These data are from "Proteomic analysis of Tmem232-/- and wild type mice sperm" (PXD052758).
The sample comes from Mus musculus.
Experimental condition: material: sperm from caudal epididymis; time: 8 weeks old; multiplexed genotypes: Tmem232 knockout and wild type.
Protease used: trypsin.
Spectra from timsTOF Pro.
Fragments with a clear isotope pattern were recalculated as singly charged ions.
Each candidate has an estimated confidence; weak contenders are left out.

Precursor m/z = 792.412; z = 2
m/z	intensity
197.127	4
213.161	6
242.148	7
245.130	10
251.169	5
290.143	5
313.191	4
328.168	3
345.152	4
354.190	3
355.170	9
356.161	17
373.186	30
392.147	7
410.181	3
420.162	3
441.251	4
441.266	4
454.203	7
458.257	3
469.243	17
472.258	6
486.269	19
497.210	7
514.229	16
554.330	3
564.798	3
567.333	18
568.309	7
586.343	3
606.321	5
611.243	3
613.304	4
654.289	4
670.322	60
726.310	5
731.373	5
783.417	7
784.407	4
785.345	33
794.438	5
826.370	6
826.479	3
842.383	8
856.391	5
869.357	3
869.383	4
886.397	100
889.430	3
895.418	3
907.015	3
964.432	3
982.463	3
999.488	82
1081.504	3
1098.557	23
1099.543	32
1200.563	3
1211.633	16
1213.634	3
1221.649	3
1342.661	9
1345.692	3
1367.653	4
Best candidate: QLMIVITDGVSHDR
Probability correct: 99%
Molecular formula: C67H114N20O22S | Calculated monoisotopic mass: 1582.8137 Da | Bond coverage: 10 of 13 | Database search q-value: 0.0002 | From protein: Collagen alpha-5(VI) chain (Col6a5, A6H584) | Protein positions: 950-963 | Precursor neutral mass: 1582.809 Da
Assignments:
197.127	4	?
213.161	6	?
242.148	7	b2
245.130	10	int LM
251.169	5	?
290.143	5	y2
313.191	4	?
328.168	3	?
345.152	4	?
354.190	3	?
355.170	9	?
356.161	17	b3-NH3
373.186	30	b3
392.147	7	?
410.181	3	y3-NH3
420.162	3	?
441.251	4	?
441.266	4	?
454.203	7	?
458.257	3	?
469.243	17	b4-NH3
472.258	6	?
486.269	19	b4
497.210	7	y4-NH3
514.229	16	y4
554.330	3	?
564.798	3	?
567.333	18	b5-H2O
568.309	7	b5-NH3
586.343	3	?
606.321	5	y11++
611.243	3	?
613.304	4	y5
654.289	4	?
670.322	60	y6
726.310	5	?
731.373	5	?
783.417	7	p-H2O++
784.407	4	?
785.345	33	y7
794.438	5	?
826.370	6	?
826.479	3	?
842.383	8	?
856.391	5	?
869.357	3	?
869.383	4	y8-NH3
886.397	100	y8
889.430	3	?
895.418	3	?
907.015	3	?
964.432	3	?
982.463	3	y9-NH3
999.488	82	y9
1081.504	3	y10-NH3
1098.557	23	y10
1099.543	32	?
1200.563	3	?
1211.633	16	y11
1213.634	3	?
1221.649	3	?
1342.661	9	y12
1345.692	3	?
1367.653	4	?